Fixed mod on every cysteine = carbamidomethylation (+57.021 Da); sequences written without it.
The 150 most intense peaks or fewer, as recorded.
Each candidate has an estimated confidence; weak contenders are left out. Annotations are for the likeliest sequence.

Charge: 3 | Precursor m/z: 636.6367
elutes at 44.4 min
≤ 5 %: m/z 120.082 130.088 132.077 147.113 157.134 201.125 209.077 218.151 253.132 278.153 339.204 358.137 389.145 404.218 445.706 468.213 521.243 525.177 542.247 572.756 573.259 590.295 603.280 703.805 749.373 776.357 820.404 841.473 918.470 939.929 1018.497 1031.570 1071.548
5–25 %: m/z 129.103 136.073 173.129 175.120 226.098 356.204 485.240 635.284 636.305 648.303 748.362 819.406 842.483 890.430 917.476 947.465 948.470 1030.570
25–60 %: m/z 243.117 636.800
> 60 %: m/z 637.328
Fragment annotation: y1-H2O 129.103, y1-NH3 130.088, Y immonium 136.073, y1 147.113, y2 278.153, int. NNE 358.137, b4-NH3 468.213, b4 485.240, y4 521.243, b5 648.303, y6 748.362, b6 776.357, y7 819.406, y7 13C 820.404, y8 890.430, y9 947.465, y9 13C 948.470, y10 1018.497
Peptide call: NQIEYQNAGAALNNEMK
Estimated probability: 99%
Mods: none | Formula: C79H126N24O29S | Precursor error: +2.1 ppm | Matched intensity: 28% | Backbone bonds with an ion: 11 of 16 | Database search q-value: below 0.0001 | Residues whose order the peaks leave open: N1-E4, L12-N13, N14-E15

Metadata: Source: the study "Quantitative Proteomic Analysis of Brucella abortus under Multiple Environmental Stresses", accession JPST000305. Taxon: Brucella abortus. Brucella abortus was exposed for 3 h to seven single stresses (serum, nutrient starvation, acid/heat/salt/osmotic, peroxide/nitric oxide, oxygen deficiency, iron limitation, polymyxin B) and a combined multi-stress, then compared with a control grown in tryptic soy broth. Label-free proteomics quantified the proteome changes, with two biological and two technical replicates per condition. Sample details: strain: 104-M; material: cells. Digestion was done with trypsin. The instrument in this experiment was Q Exactive.